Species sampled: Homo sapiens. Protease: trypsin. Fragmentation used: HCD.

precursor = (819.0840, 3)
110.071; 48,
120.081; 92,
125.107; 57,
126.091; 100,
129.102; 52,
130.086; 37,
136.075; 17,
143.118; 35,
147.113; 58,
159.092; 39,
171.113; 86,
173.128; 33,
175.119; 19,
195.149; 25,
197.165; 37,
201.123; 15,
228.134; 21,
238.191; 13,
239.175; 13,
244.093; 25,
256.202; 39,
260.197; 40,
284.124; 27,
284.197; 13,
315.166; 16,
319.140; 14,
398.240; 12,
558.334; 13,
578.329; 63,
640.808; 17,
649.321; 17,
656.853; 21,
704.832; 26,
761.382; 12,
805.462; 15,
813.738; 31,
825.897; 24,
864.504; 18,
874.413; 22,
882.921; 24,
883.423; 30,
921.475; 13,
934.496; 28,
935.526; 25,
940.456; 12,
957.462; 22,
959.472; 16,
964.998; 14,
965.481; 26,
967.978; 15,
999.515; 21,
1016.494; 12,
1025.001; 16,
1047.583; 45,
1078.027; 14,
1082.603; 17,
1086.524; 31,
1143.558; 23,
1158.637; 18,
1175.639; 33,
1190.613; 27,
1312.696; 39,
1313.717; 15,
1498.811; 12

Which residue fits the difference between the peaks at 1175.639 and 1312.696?
The difference is 137.057, which corresponds to histidine (H), residue mass 137.059.

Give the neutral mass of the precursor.
From (m/z − 1.00728) × 3 we get 2454.230 Da.

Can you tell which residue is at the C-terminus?
Lysine [K].

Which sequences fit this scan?
(+42.01)-KINESTQNWHQLENIGNFIK (almost certain)

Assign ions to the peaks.
F immonium = 120.081 | b1 = 171.113 | y5 = 578.329 | y1 = 147.113 | y1-H2O = 129.102 | H immonium = 110.071 | y9 = 1047.583 | y2 = 260.197 | a2 = 256.202 | W immonium = 159.092 | y11 = 1312.696 | y1-NH3 = 130.086 | a1 = 143.118 | y10 = 1175.639 | y18++ = 1086.524 | b14++ 13C = 883.423 | y8 = 934.496 | b11++ = 704.832 | internal NE = 244.093 | b14++ = 882.921 | b13++ = 825.897 | b9 = 1143.558 | b14-NH3++ = 874.413 | b8 = 957.462 | internal IN = 228.134 | y11++ = 656.853 | b10++ = 640.808 | b16-NH3++ = 959.472 | b17++ = 1025.001 | y7 = 805.462 | b16++ = 967.978 | y16++ = 964.998 | y18-NH3++ = 1078.027 | internal GNF = 319.140 | y15++ = 921.475 | b2 = 284.197 | b12++ = 761.382 | b3 = 398.240 | b17-NH3++ = 1016.494